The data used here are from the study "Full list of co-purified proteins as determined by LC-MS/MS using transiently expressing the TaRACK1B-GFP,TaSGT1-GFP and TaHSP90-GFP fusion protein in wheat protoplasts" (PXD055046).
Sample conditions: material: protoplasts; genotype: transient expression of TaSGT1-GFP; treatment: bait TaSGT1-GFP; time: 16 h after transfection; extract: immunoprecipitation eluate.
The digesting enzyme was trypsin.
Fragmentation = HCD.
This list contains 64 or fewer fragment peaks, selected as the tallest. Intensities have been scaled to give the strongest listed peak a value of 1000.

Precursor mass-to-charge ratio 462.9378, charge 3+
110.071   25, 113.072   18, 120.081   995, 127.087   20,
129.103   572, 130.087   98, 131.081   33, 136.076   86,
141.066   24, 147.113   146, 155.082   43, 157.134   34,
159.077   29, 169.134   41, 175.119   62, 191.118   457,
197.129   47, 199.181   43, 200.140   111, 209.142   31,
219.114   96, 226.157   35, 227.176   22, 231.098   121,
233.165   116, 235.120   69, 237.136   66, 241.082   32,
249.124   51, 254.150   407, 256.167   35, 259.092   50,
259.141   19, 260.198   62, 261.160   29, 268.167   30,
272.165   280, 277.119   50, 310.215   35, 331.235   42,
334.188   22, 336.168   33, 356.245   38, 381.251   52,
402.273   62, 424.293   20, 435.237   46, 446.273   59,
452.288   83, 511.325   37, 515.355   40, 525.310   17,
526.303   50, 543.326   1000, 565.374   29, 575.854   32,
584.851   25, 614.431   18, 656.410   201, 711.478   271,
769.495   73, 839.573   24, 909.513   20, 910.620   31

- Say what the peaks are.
  immonium F (120.081), y1-H2O (129.103), a2 (191.118), y7 (711.478), y1 (147.113), y1-NH3 (130.087), b2 (219.114), internal PVIAA (452.288), y4 (402.273), y2 (260.198), internal PVIA (381.251), y3 (331.235), y5 (515.355), y7²⁺ (356.245), y10-H2O²⁺ (511.325), internal PVI (310.215), internal IAA (256.167), y9 (910.620), internal PVIAAL (565.374), y11²⁺ (584.851), y8 (839.573), y6 (614.431)

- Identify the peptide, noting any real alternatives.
  AFEEAKPVIAALK - 99%

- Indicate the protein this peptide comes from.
  Dienelactone hydrolase domain-containing protein (A0A3B5ZVN2), residues 105 to 117; number of other genes with the same peptide: 7.

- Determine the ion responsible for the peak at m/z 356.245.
  The ion y7²⁺ gives the peak at m/z 356.245; it corresponds to the last 7 residues (PVIAALK), charge 2+.

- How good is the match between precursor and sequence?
  m/z (calc) = 462.9379; error = -0.2 ppm.

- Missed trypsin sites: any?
  Missed sites: 0.